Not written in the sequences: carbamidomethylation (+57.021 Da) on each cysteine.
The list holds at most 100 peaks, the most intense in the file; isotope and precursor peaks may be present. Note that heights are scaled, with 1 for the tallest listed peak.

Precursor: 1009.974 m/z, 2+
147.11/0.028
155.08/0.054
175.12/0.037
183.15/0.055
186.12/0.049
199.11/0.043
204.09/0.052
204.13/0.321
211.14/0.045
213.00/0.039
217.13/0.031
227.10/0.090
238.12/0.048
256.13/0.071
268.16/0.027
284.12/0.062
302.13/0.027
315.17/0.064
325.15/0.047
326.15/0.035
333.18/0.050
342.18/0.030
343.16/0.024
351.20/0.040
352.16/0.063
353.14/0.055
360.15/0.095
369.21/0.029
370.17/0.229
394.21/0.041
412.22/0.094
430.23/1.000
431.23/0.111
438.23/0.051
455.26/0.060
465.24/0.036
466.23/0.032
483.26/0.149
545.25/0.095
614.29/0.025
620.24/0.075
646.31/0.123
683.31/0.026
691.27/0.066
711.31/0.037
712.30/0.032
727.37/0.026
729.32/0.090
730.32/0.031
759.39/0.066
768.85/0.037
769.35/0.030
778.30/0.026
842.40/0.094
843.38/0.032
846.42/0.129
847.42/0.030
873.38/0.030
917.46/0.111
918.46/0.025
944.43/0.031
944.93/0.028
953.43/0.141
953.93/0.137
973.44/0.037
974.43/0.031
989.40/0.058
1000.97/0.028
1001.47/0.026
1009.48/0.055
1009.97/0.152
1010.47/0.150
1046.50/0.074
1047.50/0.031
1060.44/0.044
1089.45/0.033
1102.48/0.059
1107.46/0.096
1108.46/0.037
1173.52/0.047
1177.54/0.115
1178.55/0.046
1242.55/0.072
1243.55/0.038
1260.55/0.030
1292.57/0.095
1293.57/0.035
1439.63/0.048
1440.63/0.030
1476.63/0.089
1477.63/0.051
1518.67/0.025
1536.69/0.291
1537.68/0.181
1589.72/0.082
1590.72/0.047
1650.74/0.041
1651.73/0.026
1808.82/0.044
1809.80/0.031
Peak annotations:
  147.11 y1 +K
  204.13 y2 +G
  333.18 y3 +E
  430.23 y4 +P
  545.25 y5 +D
  646.31 y6 +T
  759.39 y7 +I
  846.42 y8 +S
  917.46 y9 +A
  1046.50 y10 +E
  1177.54 y11 +M
  1292.57 y12 +D
  1439.63 y13 +F
  1536.69 y14 +P
  768.85 y14^2
  1650.74 y15 +N
  953.43 y18^2 +PGT
  211.14 b2 +IP
  268.16 b3 +G
  369.21 b4 +T
  483.26 b5 +N
  727.37 b7 +PF
  842.40 b8 +D
  973.44 b9 +M
  1102.48 b10 +E
  1173.52 b11 +A
  1260.55 b12 +S
  1589.72 b15 +ITD
  186.12 y2-H2O
  315.17 y3-H2O
  412.22 y4-H2O
  711.31 y13-H2O^2
  1518.67 y14-H2O
  944.43 y18-H2O^2
  351.20 b4-H2O
  465.24 b5-H2O
  466.23 b5-NH3
  1242.55 b12-H2O
  183.15 a2
  455.26 a5
  1000.97 precursor-H2O^2
  1009.97 precursor^2
  155.08 internal-PG
  199.11 internal-PE-CO
  227.10 internal-PE
  238.12 internal-PGT-H2O
  256.13 internal-PGT
  284.12 internal-PEG
  360.15 internal-PFD
  370.17 internal-PGTN
  614.29 internal-PGTNPF
  620.24 internal-PFDME
  691.27 internal-PFDMEA
  431.23 y4 13C
  769.35 y14^2 13C
  918.46 y9 13C
  944.93 y18-H2O^2 13C
  953.93 y18^2 13C
  1001.47 precursor-H2O^2 13C
  1010.47 precursor^2 13C
  1047.50 y10 13C
  1178.55 y11 13C
  1243.55 b12-H2O 13C
  1293.57 y12 13C
  1440.63 y13 13C
  1537.68 y14 13C
  1590.72 b15 13C
  1651.73 y15 13C
Rank 1: IPGTNPFDMEASITDPEGK (99%)
PTMs: none
Formula: C87H135N21O32S
Monoisotopic mass: 2017.9303 Da
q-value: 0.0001
Organism: Dreissena polymorpha
Measured neutral mass: 2017.933 Da

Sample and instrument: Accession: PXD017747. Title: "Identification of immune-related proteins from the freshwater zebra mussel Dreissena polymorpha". The specimen is from Dreissena polymorpha. The proteins were cleaved with trypsin. Spectra were acquired on Q Exactive HF.